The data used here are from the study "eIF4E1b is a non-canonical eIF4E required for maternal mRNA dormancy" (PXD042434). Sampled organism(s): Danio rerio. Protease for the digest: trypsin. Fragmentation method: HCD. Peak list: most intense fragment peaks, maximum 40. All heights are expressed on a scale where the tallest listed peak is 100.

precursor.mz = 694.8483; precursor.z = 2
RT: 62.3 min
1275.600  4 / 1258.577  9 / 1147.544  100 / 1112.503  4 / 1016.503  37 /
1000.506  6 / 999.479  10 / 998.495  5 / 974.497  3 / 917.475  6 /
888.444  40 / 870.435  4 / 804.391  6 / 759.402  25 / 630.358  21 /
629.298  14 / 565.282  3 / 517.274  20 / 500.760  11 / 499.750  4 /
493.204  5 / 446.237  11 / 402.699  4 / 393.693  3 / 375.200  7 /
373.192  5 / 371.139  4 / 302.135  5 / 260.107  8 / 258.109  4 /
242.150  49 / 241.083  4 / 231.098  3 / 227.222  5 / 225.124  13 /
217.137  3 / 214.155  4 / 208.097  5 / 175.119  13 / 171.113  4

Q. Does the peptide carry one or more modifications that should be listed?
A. No, there is none to report.

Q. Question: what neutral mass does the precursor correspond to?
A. 1387.682 Da, which is the difference m/z − 1.00728 multiplied by 2.

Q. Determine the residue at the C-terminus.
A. R (arginine).

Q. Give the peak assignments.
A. y1 +R at 175.12 | y3 +AE at 375.20 | y4 +A at 446.24 | y5 +A at 517.27 | y6 +L at 630.36 | y7 +E at 759.40 | y8 +E at 888.44 | y9 +Q at 1016.50 | y10 +M at 1147.54 | y11 +Q at 1275.60 | b2 +IQ at 242.15 | b3 +M at 373.19 | y8-H2O at 870.44 | y9-H2O at 998.50 | y9-NH3 at 999.48 | y9-H2O++ at 499.75 | y11-NH3 at 1258.58 | y11-H2O++ at 629.30 | b2-NH3 at 225.12 | a2 at 214.16 | int QE at 258.11 | int QM at 260.11

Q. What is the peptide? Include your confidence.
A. IQMQEELAAAER (near certain, 99%)

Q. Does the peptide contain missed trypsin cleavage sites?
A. None were missed.